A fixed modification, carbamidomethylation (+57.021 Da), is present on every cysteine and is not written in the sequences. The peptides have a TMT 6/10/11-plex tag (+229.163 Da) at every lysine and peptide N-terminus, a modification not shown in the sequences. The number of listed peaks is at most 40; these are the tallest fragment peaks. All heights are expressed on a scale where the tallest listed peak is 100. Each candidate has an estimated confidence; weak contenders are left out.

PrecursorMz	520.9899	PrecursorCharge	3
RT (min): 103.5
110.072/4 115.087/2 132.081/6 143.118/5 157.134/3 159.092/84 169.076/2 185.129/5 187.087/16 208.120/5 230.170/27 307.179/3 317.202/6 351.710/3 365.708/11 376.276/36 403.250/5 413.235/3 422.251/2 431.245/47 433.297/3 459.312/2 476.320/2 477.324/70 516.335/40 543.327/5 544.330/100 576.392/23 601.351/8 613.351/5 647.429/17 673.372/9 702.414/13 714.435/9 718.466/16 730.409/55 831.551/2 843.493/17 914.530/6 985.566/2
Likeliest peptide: SNIWLAAVTK
Chance of being right: 0.99
Other contenders: none
Mods: only the fixed ones; Chemical formula: C67[13C]8H123N15[15N]2O18; Monoisotopic mass: 1559.9441 Da; Explained intensity: 85%; Bond coverage: 9 of 9; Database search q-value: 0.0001; Protein's organism: Homo sapiens
What each peak is: 157.134 int. LA-CO, 159.092 imm(W), 185.129 int. LA, 230.170 tag ion, 317.202 b1, 376.276 y1, 403.250 a2, 413.235 b2-H2O, 431.245 b2, 459.312 y2-H2O, 477.324 y2, 516.335 a3, 544.330 b3, 576.392 y3, 647.429 y4, 702.414 a4, 718.466 y5, 730.409 b4, 831.551 y6, 843.493 b5, 914.530 b6, 985.566 b7

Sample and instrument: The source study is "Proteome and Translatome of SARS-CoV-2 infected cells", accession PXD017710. The sample was obtained from Homo sapiens. The sample: run type: fraction series; material: cells; fraction: 8. The protease here was trypsin. Instrument: Q Exactive HF, HCD.